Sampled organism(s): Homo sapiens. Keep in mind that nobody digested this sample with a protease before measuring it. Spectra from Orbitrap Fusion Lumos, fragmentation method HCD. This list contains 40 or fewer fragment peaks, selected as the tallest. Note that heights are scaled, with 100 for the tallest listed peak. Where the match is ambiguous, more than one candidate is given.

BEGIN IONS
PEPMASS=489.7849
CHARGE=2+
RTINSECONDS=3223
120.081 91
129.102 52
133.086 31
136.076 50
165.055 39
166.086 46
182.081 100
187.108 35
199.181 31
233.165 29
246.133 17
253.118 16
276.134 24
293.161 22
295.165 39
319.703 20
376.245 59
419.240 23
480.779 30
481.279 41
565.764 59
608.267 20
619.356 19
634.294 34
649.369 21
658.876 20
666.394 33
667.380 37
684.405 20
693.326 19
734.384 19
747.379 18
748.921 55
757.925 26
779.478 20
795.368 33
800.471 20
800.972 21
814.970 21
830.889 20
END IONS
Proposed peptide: QQKISVLY
Assignment confidence: probable, 90%
Modified residues: none
Share of listed intensity explained: 28%
Cleavages seen: 2 of 7
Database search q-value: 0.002
Protein's organism: Homo sapiens
Neutral mass: 977.555 Da
Residues the ladder does not order: Q1-V6
Identified fragments: immonium Y = 136.076, y1 = 182.081, y2 = 295.165, precursor-18^2+ = 480.779, precursor-17^2+ = 481.279, b6-18 = 666.394, b6-17 = 667.380, b6 = 684.405, b7-18 = 779.478